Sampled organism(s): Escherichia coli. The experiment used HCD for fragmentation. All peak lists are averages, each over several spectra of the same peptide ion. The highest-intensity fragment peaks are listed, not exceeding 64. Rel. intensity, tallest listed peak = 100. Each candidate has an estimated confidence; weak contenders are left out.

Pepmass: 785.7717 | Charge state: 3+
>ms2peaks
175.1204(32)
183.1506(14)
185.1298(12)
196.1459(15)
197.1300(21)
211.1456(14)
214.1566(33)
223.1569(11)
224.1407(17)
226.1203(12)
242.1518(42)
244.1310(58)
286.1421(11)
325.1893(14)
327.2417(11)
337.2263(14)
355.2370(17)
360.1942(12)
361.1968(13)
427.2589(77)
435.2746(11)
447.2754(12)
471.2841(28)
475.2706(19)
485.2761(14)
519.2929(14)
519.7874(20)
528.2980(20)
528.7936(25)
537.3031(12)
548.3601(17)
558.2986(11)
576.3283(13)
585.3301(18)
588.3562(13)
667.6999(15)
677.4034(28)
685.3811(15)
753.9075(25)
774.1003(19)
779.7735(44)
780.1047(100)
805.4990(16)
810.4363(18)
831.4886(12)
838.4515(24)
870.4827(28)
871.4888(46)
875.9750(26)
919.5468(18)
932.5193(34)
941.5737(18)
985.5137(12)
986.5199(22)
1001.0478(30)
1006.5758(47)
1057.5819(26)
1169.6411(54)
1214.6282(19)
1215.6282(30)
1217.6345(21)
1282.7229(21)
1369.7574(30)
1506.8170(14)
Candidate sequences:
1. QLLHLMIHSLYSNKEIFLR, 0.99
Molecular formula: C109H175N29O27S
Calculated monoisotopic mass: 2354.2933 Da
Intensity explained: 56%
Cleavages seen: 15 of 18
Protein: Chaperone protein HtpG (htpG, P0A6Z3)
Position in protein: 15-33
Organism: Escherichia coli
Peak labels: 175.1204 y1, 435.2746 y3, 548.3601 y4, 677.4034 y5, 805.4990 y6, 919.5468 y7, 1006.5758 y8, 1169.6411 y9, 1282.7229 y10, 1369.7574 y11, 685.3811 y11^2, 1506.8170 y12, 753.9075 y12^2, 875.9750 y14^2, 932.5193 y15^2, 1001.0478 y16^2, 667.6999 y16^3, 1057.5819 y17^2, 242.1518 b2, 355.2370 b3, 537.3031 b9^2, 224.1407 b2-18, 337.2263 b3-18, 475.2706 b4-17, 588.3562 b5-17, 485.2761 b8-17^2, 528.2980 b9-18^2, 528.7936 b9-17^2, 214.1566 a2, 327.2417 a3, 779.7735 precursor-18^3, 780.1047 precursor-17^3